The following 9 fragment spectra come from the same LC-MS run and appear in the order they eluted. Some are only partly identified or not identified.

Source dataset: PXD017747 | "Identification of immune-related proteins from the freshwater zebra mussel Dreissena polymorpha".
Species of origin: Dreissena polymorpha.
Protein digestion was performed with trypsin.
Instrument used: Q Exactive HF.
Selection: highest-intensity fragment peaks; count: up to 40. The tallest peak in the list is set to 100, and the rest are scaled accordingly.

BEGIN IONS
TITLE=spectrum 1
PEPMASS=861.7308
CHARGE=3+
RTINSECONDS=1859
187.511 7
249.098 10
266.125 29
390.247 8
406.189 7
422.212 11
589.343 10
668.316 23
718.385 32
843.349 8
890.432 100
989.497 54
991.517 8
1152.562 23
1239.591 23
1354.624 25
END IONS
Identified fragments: 390.25 [y3 +SKR], 589.34 [y5 +AQ], 718.39 [y6 +E], 890.43 [y8 +GD], 989.50 [y9 +V], 1152.56 [y10 +Y], 266.13 [b2 +HQ], 422.21 [b4 +GV], 668.32 [b6 +M[+15.9949]V], 249.10 [b2-NH3]
Assignment: HQGVM[+15.9949]VGMGLKDC[+57.0215]YVGDEAQSKR via the M+2 peak
Confidence in the match: moderate, 80%
Other possibilities: HQGVMVGM[+15.9949]GLKDC[+57.0215]YVGDEAQSKR via the M+2 peak (very weak, 5%)
Same sequence; the site is what is uncertain.
Measured neutral mass: 2582.171 Da (M+2 peak)

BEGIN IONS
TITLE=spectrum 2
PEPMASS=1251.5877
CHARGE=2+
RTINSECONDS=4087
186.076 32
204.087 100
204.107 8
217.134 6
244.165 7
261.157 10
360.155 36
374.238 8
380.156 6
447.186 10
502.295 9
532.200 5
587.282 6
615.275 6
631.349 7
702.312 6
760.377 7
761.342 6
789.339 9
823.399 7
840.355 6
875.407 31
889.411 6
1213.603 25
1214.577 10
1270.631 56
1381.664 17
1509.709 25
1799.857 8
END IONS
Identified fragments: 261.16 [y2 +NK], 374.24 [y3 +L], 502.30 [y4 +Q], 631.35 [y5 +E], 760.38 [y6 +E], 875.41 [y7 +D], 1213.60 [y10 +PQI], 1270.63 [y11 +G], 1799.86 [y16], 587.28 [b6], 702.31 [b7 +D], 789.34 [b8 +S], 1381.66 [y12-NH3], 1509.71 [y13-NH3], 761.34 [a8], 360.16 [internal DPF], 447.19 [internal PFDS]
Assignment: AVGDPFDSSVQQGPQIDEEQLNK via the M+1 peak
Confidence in the match: strong, 90%
Other possibilities: AVGDPFDSSVQ[+0.9840]QGPQIDEEQLNK (very weak, 5%)
Either deamidation, or the instrument picked a heavier isotope.
Measured neutral mass: 2501.161 Da (M+1 peak)

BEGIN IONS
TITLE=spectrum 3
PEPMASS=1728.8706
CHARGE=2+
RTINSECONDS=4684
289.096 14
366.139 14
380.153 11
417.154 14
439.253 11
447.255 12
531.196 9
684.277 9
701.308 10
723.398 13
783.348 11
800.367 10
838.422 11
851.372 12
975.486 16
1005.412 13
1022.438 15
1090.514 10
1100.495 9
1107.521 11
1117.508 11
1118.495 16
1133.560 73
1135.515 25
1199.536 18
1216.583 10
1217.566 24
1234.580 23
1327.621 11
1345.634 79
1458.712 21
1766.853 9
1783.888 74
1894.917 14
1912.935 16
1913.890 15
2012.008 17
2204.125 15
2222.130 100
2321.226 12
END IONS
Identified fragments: 447.26 [y4], 723.40 [y6 +LY], 838.42 [y7 +D], 975.49 [y8 +H], 1133.56 [y10 +GT], 1345.63 [y12 +PD], 1458.71 [y13 +L], 1783.89 [y16 +PEV], 1912.94 [y17 +E], 2012.01 [y18 +V], 2222.13 [y20 +PI], 2321.23 [y21 +V], 851.37 [b7], 1022.44 [b9 +NG], 1135.52 [b10 +L], 1234.58 [b11 +V], 1327.62 [y12-H2O], 1766.85 [y16-NH3], 1894.92 [y17-H2O], 2204.13 [y20-H2O], 1005.41 [b9-NH3], 1117.51 [b10-H2O], 1118.50 [b10-NH3], 1216.58 [b11-H2O], 1217.57 [b11-NH3], 1107.52 [a10], 289.10 [internal C[+57.0215]Q], 417.15 [internal C[+57.0215]QQ], 439.25 [internal PIVE], 531.20 [internal C[+57.0215]QQN]
Assignment: YASIC[+57.0215]QQNGLVPIVEPEVLPDGTHDLYTAQK via the M+1 peak
Confidence in the match: strong, 90%
Measured neutral mass: 3455.727 Da (M+1 peak)

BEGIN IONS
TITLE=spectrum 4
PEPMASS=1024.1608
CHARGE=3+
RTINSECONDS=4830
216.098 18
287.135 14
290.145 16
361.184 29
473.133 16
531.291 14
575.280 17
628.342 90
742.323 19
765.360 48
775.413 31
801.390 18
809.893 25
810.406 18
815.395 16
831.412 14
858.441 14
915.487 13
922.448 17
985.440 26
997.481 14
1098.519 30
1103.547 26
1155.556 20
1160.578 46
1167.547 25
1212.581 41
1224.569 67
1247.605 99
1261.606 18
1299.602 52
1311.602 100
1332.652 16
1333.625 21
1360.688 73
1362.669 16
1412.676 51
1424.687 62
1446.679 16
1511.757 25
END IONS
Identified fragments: 290.15 [y2 +DR], 361.18 [y3 +A], 531.29 [y5 +GI], 628.34 [y6 +P], 775.41 [y7 +F], 922.45 [y8 +M[+15.9949]], 1167.55 [y11 +GST], 1224.57 [y12 +G], 1311.60 [y13 +S], 1424.69 [y14 +L], 473.13 [b4], 742.32 [b6 +IR], 985.44 [b8 +KD], 1098.52 [b9 +L], 1261.61 [b10 +Y], 1446.68 [b12 +AN], 1103.55 [y11-CH4SO], 575.28 [y11-H2O++], 1160.58 [y12-CH4SO], 1247.61 [y13-CH4SO], 1360.69 [y14-CH4SO], 765.36 [b13-H2O++], 815.40 [b14-NH3++], 216.10 [internal NT], 287.14 [internal ANT]
Assignment: C[+39.9949]DVDIRKDLYANTVLSGGSTM[+15.9949]FPGIADR
Confidence in the match: moderate, 70%
Measured neutral mass: 3069.461 Da

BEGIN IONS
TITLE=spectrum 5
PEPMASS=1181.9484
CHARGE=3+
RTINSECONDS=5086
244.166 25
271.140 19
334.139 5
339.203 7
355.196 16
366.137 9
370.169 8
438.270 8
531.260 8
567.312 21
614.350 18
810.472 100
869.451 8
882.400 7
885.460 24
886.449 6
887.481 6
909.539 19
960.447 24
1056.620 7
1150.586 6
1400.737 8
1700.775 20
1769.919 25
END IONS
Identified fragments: 244.17 [y2 +PK], 614.35 [y5 +LQE], 810.47 [y7 +PV], 909.54 [y8 +V], 1056.62 [y9 +F], 1400.74 [y12 +SEQ], 1769.92 [y16], 885.46 [y16++], 1150.59 [y22++], 271.14 [b3 +NGV], 355.20 [y3-H2O], 567.31 [b6-NH3], 339.20 [internal PLGA], 438.27 [internal PVLQ], 531.26 [internal PGTFGA]
Assignment: NGVVLTAYSPLGAPGTFGAPGSQSEQFVPVLQEPK via the M+1 peak
Confidence in the match: strong, 90%
Measured neutral mass: 3542.823 Da (M+1 peak)

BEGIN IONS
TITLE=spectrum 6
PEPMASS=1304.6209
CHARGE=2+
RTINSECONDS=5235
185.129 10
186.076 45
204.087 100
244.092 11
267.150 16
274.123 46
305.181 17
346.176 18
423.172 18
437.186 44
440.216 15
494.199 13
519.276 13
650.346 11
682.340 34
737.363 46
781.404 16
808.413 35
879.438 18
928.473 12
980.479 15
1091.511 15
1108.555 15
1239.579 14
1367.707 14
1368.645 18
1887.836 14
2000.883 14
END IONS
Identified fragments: 650.35 [y6], 737.36 [y7 +S], 808.41 [y8 +A], 879.44 [y9 +A], 980.48 [y10 +T], 1368.65 [y13 +EMK], 1887.84 [y17], 274.12 [b2 +LC[+57.0215]], 437.19 [b3 +Y], 1239.58 [b10], 423.17 [internal C[+57.0215]YV]
Assignment: LC[+57.0215]YVALDFEQEMKTAASSSSLEK via the M+1 peak
Confidence in the match: strong, 90%
Measured neutral mass: 2607.227 Da (M+1 peak)

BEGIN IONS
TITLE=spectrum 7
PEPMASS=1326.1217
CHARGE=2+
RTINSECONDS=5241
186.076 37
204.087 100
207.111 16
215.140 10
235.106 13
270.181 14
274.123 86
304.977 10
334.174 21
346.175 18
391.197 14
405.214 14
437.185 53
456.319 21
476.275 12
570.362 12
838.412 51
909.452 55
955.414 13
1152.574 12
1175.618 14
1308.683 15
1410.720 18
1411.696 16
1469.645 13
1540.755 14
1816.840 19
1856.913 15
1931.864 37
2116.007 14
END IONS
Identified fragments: 476.28 [y4], 838.41 [y8], 909.45 [y9 +A], 1816.84 [y16], 1931.86 [y17 +D], 2116.01 [y19 +AL], 274.12 [b2 +LC[+57.0215]], 437.19 [b3 +Y]
Assignment: LC[+57.0215]YVALDFDQEM[+15.9949]QIASTSSSLEK
Confidence in the match: moderate, 80%
Other possibilities: LC[+57.0215]YVALDFEQEM[+15.9949]RTAASSSSLEK (very weak, 10%)
The fragments do not clearly separate these candidates.
Measured neutral mass: 2650.229 Da

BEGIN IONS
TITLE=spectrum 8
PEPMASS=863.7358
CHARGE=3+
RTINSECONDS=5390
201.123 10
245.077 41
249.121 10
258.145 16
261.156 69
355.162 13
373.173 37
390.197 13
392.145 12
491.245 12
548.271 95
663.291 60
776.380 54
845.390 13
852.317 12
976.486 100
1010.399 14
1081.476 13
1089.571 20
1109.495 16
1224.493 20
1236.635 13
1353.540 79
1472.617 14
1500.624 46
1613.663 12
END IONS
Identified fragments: 261.16 [y2 +NK], 390.20 [y3 +E], 491.25 [y4 +T], 548.27 [y5 +G], 663.29 [y6 +D], 776.38 [y7 +L], 976.49 [y9 +LS], 1089.57 [y10 +L], 1236.64 [y11 +F], 258.15 [b3 +SGL], 373.17 [b4 +D], 1010.40 [b10], 1224.49 [b12 +VD], 1353.54 [b13 +E], 1500.62 [b14 +F], 1613.66 [b15 +L], 845.39 [y8-H2O], 355.16 [b4-H2O], 1472.62 [a14], 201.12 [internal LS], 245.08 [internal DE], 392.15 [internal DEF]
Assignment: SGLDEADQTAVDEFLLSLDGTENK + a sodium ion in place of a proton (+21.982 Da) (site open)
Confidence in the match: strong, 90%
Measured neutral mass: 2588.186 Da

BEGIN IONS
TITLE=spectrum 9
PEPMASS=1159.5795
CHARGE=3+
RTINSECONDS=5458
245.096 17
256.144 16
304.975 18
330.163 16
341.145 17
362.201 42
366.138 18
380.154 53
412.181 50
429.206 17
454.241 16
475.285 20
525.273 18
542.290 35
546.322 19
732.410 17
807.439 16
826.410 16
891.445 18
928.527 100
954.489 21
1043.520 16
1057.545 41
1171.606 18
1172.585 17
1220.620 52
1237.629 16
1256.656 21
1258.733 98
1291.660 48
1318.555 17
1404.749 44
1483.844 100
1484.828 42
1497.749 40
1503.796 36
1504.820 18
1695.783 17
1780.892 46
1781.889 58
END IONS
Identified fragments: 362.20 [y4], 475.29 [y5 +I], 546.32 [y6 +A], 732.41 [y7 +W], 928.53 [y9 +PV], 1220.62 [y11 +YE], 1291.66 [y12 +A], 1404.75 [y13 +I], 1503.80 [y14 +V], 429.21 [b4], 542.29 [b5 +I], 1043.52 [b9], 341.15 [b3-NH3], 412.18 [b4-NH3], 454.24 [internal PVWA]
Assignment: QTQAIIDC[+57.0215]IQESDWGNIVIAYEPVWAIGTGK via the M+1 peak
Confidence in the match: strong, 85%
Measured neutral mass: 3475.717 Da (M+1 peak)